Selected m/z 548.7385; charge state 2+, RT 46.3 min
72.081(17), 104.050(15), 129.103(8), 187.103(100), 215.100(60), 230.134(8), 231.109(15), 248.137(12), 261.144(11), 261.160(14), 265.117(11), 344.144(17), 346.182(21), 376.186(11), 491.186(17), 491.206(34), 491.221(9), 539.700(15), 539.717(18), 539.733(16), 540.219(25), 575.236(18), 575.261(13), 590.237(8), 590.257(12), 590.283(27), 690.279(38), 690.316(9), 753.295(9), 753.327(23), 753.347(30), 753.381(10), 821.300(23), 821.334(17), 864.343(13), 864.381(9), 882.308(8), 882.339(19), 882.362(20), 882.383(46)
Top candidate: DVEYVDDNK, near certain
PTMs: none; Formula: C46H69N11O20; Calculated monoisotopic mass: 1095.4720 Da; Mass error: -8.7 ppm; Explained intensity: 53%; Protein: Small ribosomal subunit protein uS8 (rpsH, A5VLJ1); Protein positions: 48-56; Taxon: Limosilactobacillus reuteri; Neutral mass: 1095.462 Da
Ions assigned:
  72.081 V immonium
  129.103 y1-H2O
  187.103 a2
  215.100 b2
  261.160 y2
  344.144 b3
  376.186 y3
  491.206 y4
  491.221 y8²⁺
  539.733 precursor-H2O²⁺
  540.219 precursor-NH3²⁺
  590.283 y5
  753.347 y6
  864.381 y7-H2O
  882.383 y7

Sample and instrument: Conditions of this sample: organism: Lactobacillus reuteri; strain: ATCC 23272; material: cell pellet; time: 60 h growth; medium: MRS broth, anaerobic. Digestion protease: trypsin. Acquisition was done on TripleTOF 5600.